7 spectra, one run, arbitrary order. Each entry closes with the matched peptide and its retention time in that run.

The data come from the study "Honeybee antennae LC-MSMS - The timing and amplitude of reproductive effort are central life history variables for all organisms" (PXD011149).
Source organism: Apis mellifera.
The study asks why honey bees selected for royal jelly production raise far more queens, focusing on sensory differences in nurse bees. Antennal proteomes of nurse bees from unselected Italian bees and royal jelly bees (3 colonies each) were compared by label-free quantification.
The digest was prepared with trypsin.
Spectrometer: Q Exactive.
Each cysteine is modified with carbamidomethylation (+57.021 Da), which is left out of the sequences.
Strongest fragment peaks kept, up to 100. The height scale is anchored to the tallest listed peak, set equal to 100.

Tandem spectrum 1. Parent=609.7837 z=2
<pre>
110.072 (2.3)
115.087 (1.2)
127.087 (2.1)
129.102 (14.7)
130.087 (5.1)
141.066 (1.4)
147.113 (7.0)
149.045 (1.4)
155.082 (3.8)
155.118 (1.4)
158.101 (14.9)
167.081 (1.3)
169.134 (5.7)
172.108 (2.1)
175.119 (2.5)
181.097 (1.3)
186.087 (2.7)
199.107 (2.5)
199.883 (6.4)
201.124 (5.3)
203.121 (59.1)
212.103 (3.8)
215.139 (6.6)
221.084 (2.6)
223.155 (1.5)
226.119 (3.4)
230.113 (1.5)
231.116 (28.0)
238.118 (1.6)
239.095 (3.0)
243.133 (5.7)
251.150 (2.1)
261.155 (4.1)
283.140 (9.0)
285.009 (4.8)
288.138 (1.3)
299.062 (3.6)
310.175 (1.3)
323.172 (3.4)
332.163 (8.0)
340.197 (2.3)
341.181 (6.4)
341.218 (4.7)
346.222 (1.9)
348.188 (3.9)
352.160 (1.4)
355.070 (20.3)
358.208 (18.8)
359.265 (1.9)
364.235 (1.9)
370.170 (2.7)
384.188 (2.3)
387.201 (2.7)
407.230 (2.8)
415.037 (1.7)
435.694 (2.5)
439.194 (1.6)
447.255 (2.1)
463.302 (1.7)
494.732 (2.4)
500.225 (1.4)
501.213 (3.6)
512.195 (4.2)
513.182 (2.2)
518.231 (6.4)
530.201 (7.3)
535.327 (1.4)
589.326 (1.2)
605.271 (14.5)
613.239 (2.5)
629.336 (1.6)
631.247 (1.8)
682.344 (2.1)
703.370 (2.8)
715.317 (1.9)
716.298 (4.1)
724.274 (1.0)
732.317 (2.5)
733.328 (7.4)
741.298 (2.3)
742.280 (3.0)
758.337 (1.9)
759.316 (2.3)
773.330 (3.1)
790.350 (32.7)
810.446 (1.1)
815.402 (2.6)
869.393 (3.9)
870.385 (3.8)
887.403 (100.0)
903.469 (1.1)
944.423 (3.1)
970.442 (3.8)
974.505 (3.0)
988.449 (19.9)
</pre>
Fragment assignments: 127.087: PG-CO internal, 129.102: y1-H2O, 130.087: y1-NH3, 147.113: y1, 155.082: PG internal, 181.097: TP-H2O internal, 186.087: GQ internal, 199.107: TP internal, 201.124: VT internal, 203.121: a2, 212.103: PN internal, 231.116: b2, 261.155: y2, 283.140: PGQ internal, 332.163: b3, 340.197: y3-H2O, 341.181: y3-NH3, 358.208: y3, 370.170: PGQS internal, 384.188: TPGQ internal, 435.694: y8-NH3(2+), 494.732: y9(2+), 500.225: y4-H2O, 501.213: y4-NH3, 530.201: PGQSC internal, 605.271: y5, 715.317: y6-H2O, 716.298: y6-NH3, 733.328: y6, 773.330: y7-NH3, 790.350: y7, 869.393: y8-H2O, 870.385: y8-NH3, 887.403: y8, 970.442: y9-H2O, 988.449: y9
Top candidate: MVTPGQSCPNK
Confidence: 0.99
Alternatives: -
RT: 9.5 min

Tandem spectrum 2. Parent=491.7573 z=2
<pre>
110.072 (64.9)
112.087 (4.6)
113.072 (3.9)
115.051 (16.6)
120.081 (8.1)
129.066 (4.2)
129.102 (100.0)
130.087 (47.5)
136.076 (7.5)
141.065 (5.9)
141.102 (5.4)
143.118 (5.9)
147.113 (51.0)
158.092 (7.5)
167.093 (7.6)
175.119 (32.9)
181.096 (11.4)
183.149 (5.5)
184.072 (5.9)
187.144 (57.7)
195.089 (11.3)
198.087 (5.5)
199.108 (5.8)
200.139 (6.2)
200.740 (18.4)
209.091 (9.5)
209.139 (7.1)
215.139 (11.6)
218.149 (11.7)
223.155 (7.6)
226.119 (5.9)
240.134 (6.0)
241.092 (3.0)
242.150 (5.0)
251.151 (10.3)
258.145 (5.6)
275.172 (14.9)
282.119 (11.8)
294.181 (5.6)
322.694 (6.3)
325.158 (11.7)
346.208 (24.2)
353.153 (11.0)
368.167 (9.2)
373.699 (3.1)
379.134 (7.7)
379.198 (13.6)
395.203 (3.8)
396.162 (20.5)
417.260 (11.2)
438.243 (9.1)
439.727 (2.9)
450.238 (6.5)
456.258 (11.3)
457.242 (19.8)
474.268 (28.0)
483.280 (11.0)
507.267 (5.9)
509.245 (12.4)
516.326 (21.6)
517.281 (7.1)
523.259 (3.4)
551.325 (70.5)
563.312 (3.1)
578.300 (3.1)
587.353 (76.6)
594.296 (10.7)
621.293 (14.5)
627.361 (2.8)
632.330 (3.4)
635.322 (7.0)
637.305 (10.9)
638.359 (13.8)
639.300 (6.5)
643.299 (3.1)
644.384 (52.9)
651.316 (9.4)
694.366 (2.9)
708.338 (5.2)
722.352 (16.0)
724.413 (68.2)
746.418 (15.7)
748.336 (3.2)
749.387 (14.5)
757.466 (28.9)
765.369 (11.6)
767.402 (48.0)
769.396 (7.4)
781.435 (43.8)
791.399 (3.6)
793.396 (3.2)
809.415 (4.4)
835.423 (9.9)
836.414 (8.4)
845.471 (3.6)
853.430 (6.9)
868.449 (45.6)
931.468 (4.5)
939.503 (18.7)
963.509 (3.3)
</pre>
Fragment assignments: 110.072: H immonium, 115.051: b1, 129.102: y1-H2O, 130.087: y1-NH3, 147.113: y1, 184.072: b2-H2O, 200.139: y2-H2O, 218.149: y2, 241.092: b3-H2O, 258.145: y3-NH3, 275.172: y3, 282.119: SGH internal, 294.181: y6(2+), 346.208: y4, 368.167: a4, 395.203: SGHL internal, 396.162: b4, 457.242: y5-NH3, 474.268: y5, 509.245: b5, 587.353: y6, 637.305: b6, 708.338: b7, 724.413: y7, 748.336: b8-NH3, 765.369: b8, 781.435: y8, 836.414: b9, 868.449: y9
Top candidate: [Carbamyl]-ASGHLQAGAK
Confidence: 0.90
Alternatives: -
RT: 9.2 min

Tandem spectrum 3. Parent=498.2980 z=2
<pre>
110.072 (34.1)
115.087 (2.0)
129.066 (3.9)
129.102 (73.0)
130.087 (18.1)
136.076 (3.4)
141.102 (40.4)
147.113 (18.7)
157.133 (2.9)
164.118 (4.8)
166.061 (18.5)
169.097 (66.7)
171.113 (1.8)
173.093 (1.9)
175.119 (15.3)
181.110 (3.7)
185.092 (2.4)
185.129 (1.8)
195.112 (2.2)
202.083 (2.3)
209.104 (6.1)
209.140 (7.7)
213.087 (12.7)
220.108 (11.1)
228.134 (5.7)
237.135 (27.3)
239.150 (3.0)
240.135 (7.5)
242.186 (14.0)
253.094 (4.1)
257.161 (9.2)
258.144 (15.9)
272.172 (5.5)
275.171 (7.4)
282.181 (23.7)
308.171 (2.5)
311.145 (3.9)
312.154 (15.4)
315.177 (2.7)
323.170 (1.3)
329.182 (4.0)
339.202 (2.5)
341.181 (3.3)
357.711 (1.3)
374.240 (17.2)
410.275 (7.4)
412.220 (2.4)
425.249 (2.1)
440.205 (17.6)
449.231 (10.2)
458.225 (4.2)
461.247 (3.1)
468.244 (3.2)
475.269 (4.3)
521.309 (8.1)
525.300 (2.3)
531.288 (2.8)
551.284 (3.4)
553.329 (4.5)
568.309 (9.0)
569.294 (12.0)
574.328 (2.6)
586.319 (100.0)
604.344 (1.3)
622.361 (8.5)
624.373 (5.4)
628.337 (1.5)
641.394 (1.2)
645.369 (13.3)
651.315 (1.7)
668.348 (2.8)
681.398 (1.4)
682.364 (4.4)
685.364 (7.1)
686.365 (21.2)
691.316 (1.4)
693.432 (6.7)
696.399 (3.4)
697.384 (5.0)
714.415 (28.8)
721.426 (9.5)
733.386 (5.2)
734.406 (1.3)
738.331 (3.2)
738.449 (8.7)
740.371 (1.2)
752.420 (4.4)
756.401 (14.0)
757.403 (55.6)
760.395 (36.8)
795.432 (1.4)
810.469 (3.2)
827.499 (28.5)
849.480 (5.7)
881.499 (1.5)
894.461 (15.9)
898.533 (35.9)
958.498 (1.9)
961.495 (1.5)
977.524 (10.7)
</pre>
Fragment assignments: 129.102: y1-H2O, 130.087: y1-NH3, 141.102: a2, 147.113: y1, 157.133: AL-CO internal, 169.097: b2, 185.092: PD-CO internal, 185.129: AL internal, 213.087: PD internal, 228.134: VQ internal, 242.186: LK internal, 257.161: y2-H2O, 258.144: y2-NH3, 275.171: y2, 282.181: b3, 312.154: PDV internal, 341.181: KPD internal, 357.711: y6(2+), 374.240: y3, 410.275: b4, 425.249: b8(2+), 568.309: y5-H2O, 569.294: y5-NH3, 586.319: y5, 604.344: b6-H2O, 622.361: b6, 693.432: a7, 696.399: y6-H2O, 697.384: y6-NH3, 714.415: y6, 721.426: b7, 810.469: y7-NH3, 827.499: y7, 849.480: b8, 898.533: y8
Top candidate: PALKPDVQK
Confidence: 0.99
Alternatives: -
RT: 9.3 min

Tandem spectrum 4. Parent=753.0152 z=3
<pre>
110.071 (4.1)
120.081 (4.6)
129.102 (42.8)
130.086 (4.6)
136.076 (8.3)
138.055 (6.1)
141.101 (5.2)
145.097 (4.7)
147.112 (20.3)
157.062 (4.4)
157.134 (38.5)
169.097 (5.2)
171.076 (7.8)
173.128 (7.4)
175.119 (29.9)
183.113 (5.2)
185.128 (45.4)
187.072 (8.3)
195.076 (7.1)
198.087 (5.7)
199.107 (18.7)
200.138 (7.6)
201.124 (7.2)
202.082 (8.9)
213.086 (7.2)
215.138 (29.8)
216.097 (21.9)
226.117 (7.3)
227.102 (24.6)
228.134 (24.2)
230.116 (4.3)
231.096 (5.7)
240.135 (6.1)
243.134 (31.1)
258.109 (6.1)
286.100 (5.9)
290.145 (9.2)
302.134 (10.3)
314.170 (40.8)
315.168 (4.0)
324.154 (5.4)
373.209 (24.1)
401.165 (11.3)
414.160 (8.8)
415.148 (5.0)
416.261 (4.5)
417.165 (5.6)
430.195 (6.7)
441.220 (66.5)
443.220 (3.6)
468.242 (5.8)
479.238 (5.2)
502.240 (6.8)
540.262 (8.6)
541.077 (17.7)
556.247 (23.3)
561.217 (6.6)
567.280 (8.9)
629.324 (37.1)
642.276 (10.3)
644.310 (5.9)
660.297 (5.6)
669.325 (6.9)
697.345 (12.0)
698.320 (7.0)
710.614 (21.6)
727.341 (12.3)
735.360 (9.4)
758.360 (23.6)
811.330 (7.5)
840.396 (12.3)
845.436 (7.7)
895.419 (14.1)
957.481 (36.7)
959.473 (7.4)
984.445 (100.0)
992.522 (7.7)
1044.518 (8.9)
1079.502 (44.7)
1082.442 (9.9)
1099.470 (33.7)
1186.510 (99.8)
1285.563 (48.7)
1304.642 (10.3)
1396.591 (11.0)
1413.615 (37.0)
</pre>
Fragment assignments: 110.071: H immonium, 157.134: a2, 175.119: y1, 185.128: b2, 198.087: SQ-H2O internal, 200.138: QV-CO internal, 202.082: GSG internal, 213.086: ET-H2O internal, 216.097: SQ internal, 228.134: QV internal, 231.096: ET internal, 302.134: AET internal, 314.170: b3, 315.168: SQV internal, 430.195: DSQV internal, 441.220: y3, 443.220: SQVQ internal, 556.247: y4, 669.325: y5, 698.320: y13-H2O(2+), 840.396: y7, 984.445: y9, 1082.442: y10-NH3, 1099.470: y10, 1186.510: y11, 1285.563: y12, 1396.591: y13-NH3, 1413.615: y13
Top candidate: IAETDSQVQVSN[Deamidated]GSGNIDHER
Confidence: 0.99
Alternatives: -
RT: 24.0 min

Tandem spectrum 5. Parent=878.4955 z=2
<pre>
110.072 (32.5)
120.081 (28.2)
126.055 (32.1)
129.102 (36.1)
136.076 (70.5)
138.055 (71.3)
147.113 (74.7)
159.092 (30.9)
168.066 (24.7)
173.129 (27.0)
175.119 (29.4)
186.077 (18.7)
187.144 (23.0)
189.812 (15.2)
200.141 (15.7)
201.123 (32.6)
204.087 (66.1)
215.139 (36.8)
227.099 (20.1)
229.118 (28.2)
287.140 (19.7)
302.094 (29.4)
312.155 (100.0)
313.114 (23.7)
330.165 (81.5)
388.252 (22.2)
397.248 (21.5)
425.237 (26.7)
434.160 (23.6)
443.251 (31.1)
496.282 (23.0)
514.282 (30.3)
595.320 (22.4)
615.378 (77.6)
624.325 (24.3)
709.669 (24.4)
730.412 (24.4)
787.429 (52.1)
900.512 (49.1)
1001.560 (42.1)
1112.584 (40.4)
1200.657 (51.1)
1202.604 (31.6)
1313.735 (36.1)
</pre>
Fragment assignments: 129.102: y1-H2O, 147.113: y1, 187.144: TL-CO internal, 201.123: a2, 215.139: TL internal, 229.118: b2, 312.155: b3-H2O, 330.165: b3, 388.252: y3, 425.237: b4-H2O, 443.251: b4, 615.378: y5, 730.412: y6, 787.429: y7, 900.512: y8, 1001.560: y9, 1112.584: y10-NH3, 1200.657: y11, 1313.735: y12
Top candidate: LDTLLAQTLGN[Deamidated]NIQIK
Confidence: 0.95
Alternatives: -
RT: 73.7 min

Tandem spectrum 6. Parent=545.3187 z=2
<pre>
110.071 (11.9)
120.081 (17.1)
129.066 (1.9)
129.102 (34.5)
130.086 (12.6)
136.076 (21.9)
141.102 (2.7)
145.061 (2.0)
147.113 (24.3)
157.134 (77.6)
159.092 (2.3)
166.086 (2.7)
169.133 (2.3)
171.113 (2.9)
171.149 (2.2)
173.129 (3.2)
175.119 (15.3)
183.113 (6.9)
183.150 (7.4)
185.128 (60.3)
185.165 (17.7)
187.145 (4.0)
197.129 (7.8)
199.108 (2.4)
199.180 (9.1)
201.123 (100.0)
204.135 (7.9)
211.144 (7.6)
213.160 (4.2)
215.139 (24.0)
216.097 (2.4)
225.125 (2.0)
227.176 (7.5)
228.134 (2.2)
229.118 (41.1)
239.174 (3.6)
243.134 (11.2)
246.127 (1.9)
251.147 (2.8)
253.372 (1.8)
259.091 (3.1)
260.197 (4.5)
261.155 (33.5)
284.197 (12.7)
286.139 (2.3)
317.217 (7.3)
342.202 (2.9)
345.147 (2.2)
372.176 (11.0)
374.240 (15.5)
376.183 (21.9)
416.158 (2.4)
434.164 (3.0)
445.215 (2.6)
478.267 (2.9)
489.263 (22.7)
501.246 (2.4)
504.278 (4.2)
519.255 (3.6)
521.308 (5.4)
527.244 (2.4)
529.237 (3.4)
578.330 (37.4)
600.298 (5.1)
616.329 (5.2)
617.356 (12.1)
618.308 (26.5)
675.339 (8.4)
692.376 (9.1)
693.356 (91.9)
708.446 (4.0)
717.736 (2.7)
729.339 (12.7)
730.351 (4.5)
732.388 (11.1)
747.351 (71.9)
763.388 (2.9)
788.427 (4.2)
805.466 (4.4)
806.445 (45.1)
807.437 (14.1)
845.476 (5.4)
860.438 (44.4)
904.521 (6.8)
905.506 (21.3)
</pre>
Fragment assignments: 120.081: F immonium, 129.102: y1-H2O, 130.086: y1-NH3, 147.113: y1, 157.134: a2, 185.128: b2, 228.134: GGL internal, 260.197: y2, 261.155: y5(2+), 284.197: b3, 286.139: LN[Deamidated]G internal, 317.217: y3, 374.240: y4, 504.278: y5-NH3, 521.308: y5, 578.330: y6, 693.356: y7, 806.445: y8, 905.506: y9
Top candidate: AIVLN[Deamidated]GFGGLK
Confidence: 0.99
Alternatives: -
RT: 52.3 min

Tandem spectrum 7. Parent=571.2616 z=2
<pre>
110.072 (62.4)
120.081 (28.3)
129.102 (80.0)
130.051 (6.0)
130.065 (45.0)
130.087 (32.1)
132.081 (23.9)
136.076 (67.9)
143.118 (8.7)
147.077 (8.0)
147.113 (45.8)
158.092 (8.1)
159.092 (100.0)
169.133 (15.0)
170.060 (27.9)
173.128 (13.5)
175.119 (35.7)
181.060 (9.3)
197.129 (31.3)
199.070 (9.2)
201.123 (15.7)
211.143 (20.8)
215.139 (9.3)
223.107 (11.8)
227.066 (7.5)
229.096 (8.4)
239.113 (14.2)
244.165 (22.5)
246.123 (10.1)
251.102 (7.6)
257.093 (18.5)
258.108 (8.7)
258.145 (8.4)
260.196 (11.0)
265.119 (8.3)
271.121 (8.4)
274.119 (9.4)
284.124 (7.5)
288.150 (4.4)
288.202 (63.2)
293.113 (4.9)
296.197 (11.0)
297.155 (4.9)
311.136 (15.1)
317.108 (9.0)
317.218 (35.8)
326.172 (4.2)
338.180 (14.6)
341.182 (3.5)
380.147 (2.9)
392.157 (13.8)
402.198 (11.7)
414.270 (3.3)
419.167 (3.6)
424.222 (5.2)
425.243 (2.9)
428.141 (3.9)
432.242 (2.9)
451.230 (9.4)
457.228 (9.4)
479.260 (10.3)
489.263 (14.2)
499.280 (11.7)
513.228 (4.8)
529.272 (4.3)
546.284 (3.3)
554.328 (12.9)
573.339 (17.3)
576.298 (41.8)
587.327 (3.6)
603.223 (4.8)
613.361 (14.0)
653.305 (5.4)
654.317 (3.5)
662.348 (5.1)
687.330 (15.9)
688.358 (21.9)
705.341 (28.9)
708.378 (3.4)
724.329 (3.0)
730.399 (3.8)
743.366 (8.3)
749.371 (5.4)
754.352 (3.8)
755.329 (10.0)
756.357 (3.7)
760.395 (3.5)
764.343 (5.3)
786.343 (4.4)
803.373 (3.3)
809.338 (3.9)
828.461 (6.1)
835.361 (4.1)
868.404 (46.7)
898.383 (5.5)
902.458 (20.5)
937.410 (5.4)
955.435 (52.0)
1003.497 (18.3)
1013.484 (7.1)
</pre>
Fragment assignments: 129.102: y1-H2O, 130.087: y1-NH3, 136.076: Y immonium, 147.113: y1, 159.092: W immonium, 246.123: a2, 260.196: y2, 274.119: b2, 317.108: SGN[Deamidated]G internal, 317.218: y3, 380.147: SYE internal, 419.167: b3-H2O, 432.242: y4, 489.263: y5, 576.298: y6, 687.330: y7-H2O, 705.341: y7, 868.404: y8, 955.435: y9
Top candidate: WSYESGN[Deamidated]GIK
Confidence: 0.99
Alternatives: -
RT: 24.5 min